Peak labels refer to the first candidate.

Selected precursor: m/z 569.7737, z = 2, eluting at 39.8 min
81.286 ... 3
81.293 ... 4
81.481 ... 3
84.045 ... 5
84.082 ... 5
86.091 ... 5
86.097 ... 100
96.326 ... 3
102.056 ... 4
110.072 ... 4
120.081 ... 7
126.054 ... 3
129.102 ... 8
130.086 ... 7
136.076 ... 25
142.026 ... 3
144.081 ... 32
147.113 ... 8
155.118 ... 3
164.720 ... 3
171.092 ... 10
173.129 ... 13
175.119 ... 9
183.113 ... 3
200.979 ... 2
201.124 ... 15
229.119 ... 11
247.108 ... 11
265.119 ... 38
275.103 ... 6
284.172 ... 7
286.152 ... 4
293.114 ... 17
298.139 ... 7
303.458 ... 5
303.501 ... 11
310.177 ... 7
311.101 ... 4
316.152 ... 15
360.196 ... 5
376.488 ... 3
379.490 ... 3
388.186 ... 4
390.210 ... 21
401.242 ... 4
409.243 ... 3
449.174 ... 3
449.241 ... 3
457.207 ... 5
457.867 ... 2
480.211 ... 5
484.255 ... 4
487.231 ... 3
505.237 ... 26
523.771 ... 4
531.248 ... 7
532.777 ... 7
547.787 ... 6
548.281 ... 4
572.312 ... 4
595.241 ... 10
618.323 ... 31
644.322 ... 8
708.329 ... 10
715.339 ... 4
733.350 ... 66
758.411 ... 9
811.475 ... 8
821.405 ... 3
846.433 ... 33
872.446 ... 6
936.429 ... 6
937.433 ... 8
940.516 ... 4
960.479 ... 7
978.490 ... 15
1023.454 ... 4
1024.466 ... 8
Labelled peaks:
175.119 y1 +R
390.210 y3 +TN
505.237 y4 +D
618.323 y5 +L
733.350 y6 +D
846.433 y7 +I
293.114 b2 +EY
487.231 y4-H2O
715.339 y6-H2O
275.103 b2-H2O
388.186 b3-H2O
102.056 a1
265.119 a2
201.124 internal ID-CO
229.119 internal ID
84.045 imm(E-H2O)
86.097 imm(L/I)
136.076 imm(Y)
Candidate peptides:
  EYIDLDTNR: 99%
Molecular formula: C48H75N13O19
Theoretical neutral mass: 1137.5302 Da
Explained intensity: 52%
Bonds covered: 6 of 8
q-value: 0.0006

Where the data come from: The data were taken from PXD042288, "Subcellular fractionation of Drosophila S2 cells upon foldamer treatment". Species sampled: Drosophila melanogaster. The sample: material: cultured cells; medium: Schneider's Drosophila medium; time: 48 h. Digest: trypsin. Acquisition details: instrument Q Exactive HF, fragmentation HCD.